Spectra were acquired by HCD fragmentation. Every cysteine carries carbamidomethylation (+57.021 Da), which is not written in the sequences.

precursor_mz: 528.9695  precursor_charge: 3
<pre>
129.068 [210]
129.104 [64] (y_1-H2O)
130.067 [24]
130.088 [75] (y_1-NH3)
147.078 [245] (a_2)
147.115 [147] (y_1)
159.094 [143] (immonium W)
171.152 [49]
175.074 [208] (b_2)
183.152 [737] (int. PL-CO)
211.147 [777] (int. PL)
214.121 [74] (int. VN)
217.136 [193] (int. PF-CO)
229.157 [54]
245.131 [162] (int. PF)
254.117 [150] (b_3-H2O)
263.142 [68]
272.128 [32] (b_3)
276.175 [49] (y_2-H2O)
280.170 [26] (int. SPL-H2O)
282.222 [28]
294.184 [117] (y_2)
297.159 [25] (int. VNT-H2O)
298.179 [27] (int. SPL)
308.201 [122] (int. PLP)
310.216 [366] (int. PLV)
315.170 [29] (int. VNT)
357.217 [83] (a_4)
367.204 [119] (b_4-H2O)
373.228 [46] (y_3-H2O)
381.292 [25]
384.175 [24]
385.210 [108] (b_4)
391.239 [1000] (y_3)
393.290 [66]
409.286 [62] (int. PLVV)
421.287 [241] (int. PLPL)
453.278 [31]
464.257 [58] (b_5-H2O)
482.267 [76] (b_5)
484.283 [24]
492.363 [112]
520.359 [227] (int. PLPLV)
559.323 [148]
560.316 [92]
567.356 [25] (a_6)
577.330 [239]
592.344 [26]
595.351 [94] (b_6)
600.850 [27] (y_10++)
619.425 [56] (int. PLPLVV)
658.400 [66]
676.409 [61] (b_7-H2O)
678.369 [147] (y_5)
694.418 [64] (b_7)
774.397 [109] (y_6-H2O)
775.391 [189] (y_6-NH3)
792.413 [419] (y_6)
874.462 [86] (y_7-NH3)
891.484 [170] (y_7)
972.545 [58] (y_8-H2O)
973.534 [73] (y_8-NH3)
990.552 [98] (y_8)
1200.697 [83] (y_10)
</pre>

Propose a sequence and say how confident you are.
SSPLPLVVNTWPFK
Confidence: high